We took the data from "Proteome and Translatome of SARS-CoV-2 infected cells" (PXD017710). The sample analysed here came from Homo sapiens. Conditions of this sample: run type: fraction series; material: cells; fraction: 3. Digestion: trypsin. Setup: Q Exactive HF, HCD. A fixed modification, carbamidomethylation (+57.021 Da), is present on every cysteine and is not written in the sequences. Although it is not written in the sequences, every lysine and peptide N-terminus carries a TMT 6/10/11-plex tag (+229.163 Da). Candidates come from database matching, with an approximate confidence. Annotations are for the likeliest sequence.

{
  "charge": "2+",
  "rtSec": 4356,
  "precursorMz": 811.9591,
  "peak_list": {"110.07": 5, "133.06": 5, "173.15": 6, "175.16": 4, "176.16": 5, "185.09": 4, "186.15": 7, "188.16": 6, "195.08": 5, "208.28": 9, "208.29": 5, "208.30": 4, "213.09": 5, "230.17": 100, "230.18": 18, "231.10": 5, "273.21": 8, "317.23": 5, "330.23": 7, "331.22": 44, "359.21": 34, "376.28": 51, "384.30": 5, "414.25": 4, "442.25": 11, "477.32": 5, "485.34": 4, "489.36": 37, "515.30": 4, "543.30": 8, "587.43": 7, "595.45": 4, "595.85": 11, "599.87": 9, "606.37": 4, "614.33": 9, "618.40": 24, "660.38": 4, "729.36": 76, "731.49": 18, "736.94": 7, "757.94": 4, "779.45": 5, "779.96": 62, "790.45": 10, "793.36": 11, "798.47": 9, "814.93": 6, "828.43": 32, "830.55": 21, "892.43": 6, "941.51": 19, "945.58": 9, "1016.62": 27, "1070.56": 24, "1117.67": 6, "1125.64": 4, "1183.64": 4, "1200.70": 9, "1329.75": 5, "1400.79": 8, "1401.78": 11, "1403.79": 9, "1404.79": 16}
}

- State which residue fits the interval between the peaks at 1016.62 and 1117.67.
  The difference is 101.05, which corresponds to threonine (T), residue mass 101.05.

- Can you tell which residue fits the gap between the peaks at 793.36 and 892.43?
  A residue mass of 99.07, that of valine (V), matches the observed gap of 99.07.

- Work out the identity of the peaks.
  y1 at 376.28, y2 at 489.36, y3 at 618.40, y4 at 731.49, y5 at 830.55, y6 at 945.58, y7 at 1016.62, y8 at 1117.67, b1 at 359.21, b5 at 793.36, b6 at 892.43, y9-CH4SO at 1200.70, b2-CH4SO at 442.25, b3-CH4SO at 543.30, b4-CH4SO at 614.33, b5-CH4SO at 729.36, b6-CH4SO at 828.43, b7-CH4SO at 941.51, b8-CH4SO at 1070.56, b9-CH4SO at 1183.64, a1 at 331.22, prec-CH4SO++ at 779.96, cleaved tag at 230.17

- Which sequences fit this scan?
  #1 EM[Oxidation]TADVIELK | 99%

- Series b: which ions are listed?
  b1, b5 and b6.